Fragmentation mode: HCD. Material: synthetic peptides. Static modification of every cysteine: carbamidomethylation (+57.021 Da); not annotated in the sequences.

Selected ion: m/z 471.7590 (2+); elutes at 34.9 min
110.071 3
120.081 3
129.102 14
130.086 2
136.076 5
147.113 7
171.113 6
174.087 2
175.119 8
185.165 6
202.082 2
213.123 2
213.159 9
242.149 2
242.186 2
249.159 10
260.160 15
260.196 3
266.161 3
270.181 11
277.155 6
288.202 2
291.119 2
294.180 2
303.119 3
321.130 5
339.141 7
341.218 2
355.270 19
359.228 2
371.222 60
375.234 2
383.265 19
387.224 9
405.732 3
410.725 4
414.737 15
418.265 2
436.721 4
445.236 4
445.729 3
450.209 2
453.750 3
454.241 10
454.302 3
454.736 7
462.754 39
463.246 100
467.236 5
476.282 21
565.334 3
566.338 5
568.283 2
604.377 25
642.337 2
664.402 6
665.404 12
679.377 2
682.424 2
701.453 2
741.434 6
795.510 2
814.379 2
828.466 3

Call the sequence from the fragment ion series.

For the precursor at m/z 471.7590 in charge state 2+, the neutral mass is 941.503 Da.

Reading the y ions from the C-terminus, with water plus a proton (19.018) as the start:
y1 175.119: +156.101 = R
y2 288.202: +113.083 = L/I
y3 375.234: +87.032 = S
y4 476.282: +101.048 = T
y5 604.377: +128.095 = K
y6 741.434: +137.057 = H
y7 828.466: +87.032 = S
The gap from the last y ion to the whole peptide (MH+) is 114.04, which corresponds to N

b series, N-terminal end first, starting from the mass of a proton (1.007):
b2 202.082: +201.075 = a mass that would fit N + S
b3 339.141: +137.059 = H
b4 467.236: +128.095 = K
b5 568.283: +101.047 = T
Whole peptide (MH+, less water) minus the last b ion: 356.22 = a gap (residues unknown)

Spectrum assigned to NSHKTSLR (calc. 941.504 Da). The ladders do not distinguish L from I.

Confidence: 99%
Assignments:
| m/z | ion |
|---|---|
| 463.25 | precursor-NH3++ |
| 371.22 | y6++ |
| 462.75 | precursor-H2O++ |
| 604.38 | y5 |
| 476.28 | y4 |
| 414.74 | y7++ |
| 454.24 | int(SHKT) |
| 175.12 | y1 |
| 339.14 | b3 |
| 741.43 | y6 |
| 467.24 | b4 |
| 321.13 | b3-H2O |
| 110.07 | imm. H |
| 828.47 | y7 |
| 266.16 | int(HK) |
| 405.73 | y7-H2O++ |
| 202.08 | b2 |
| 174.09 | a2 |
| 375.23 | y3 |
| 568.28 | b5 |
| 288.20 | y2 |
| 450.21 | b4-NH3 |
| 294.18 | y5-NH3++ |